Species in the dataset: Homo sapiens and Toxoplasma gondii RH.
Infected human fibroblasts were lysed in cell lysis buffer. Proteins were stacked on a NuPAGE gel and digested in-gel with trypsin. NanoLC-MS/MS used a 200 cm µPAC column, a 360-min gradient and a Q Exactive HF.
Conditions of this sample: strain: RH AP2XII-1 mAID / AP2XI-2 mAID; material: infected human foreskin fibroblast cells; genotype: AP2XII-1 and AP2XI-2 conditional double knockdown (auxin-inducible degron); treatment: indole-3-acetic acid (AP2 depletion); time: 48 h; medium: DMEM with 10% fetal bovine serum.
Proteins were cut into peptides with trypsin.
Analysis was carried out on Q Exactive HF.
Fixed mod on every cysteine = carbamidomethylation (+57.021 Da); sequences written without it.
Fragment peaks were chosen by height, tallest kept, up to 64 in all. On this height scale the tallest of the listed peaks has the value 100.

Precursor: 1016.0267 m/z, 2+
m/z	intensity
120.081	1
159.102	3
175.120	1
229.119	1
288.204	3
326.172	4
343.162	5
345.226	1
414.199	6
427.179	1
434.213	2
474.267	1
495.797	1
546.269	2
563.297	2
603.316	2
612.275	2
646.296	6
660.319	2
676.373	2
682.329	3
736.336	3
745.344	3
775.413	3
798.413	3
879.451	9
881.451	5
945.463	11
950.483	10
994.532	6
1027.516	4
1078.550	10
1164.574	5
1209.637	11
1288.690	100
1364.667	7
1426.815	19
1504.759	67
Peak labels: y1 (175.120); y3 (345.226); y4 (474.267); y5 (603.316); y7 (879.451); y8 (950.483); y9 (1078.550); y11 (1288.690); y13 (1504.759); b2 (229.119); b3 (343.162); b4 (414.199)
Possible identities: {"DLNALSEPLQAYLEEAVR": "99%"}
PTMs: none | Chemical formula: C89H143N23O31 | Theoretical neutral mass: 2030.0320 Da | Error: +3.4 ppm | Share of listed intensity explained: 66% | Backbone bonds with an ion: 12 of 17 | From protein: Uncharacterized protein (BN1205_020880, A0A0F7UYN1) | Taxon: Toxoplasma gondii | Observed mass: 2030.039 Da | Order taken from the database: D1-L2, S6-E7, P8-L9, Y12-L13, A16-V17